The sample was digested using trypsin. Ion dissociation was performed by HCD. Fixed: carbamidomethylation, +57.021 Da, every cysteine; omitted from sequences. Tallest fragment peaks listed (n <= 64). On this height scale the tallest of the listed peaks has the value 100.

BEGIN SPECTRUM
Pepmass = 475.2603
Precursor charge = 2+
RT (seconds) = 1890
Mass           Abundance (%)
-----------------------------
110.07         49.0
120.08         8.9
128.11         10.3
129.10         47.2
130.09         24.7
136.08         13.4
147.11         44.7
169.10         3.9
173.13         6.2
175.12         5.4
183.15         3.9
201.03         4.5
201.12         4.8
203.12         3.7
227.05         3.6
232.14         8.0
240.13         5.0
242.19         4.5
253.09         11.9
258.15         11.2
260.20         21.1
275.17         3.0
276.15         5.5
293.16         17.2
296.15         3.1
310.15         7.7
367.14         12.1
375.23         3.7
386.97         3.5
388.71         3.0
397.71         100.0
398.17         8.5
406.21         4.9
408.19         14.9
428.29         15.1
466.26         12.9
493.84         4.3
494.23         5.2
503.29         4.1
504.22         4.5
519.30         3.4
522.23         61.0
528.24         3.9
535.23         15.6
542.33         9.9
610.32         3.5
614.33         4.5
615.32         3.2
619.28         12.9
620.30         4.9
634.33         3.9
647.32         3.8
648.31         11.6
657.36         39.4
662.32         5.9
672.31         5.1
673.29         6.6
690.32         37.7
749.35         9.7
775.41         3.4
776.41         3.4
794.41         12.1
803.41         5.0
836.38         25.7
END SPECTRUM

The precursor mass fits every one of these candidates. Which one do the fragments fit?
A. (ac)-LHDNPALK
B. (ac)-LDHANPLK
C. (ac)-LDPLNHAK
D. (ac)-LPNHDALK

Answer A: (ac)-LHDNPALK. Matched b and y ions: 14 for A, 8 for B, 4 for C and 8 for D.

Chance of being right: 0.99
Explained peaks: 147.11 (y1); 260.20 (y2); 428.29 (y4); 542.33 (y5); 657.36 (y6); 794.41 (y7); 397.71 (y7^2); 293.16 (b2); 408.19 (b3); 522.23 (b4); 619.28 (b5); 310.15 (b5^2); 690.32 (b6); 803.41 (b7); 129.10 (y1-H2O); 130.09 (y1-NH3); 242.19 (y2-H2O); 776.41 (y7-H2O); 388.71 (y7-H2O^2); 504.22 (b4-H2O); 672.31 (b6-H2O); 673.29 (b6-NH3); 128.11 (a1); 494.23 (a4); 662.32 (a6); 775.41 (a7); 466.26 (p-H2O^2); 169.10 (int(PA)); 253.09 (int(HD)); 367.14 (int(HDN)); 398.17 (int(DNPA)); 110.07 (imm. H)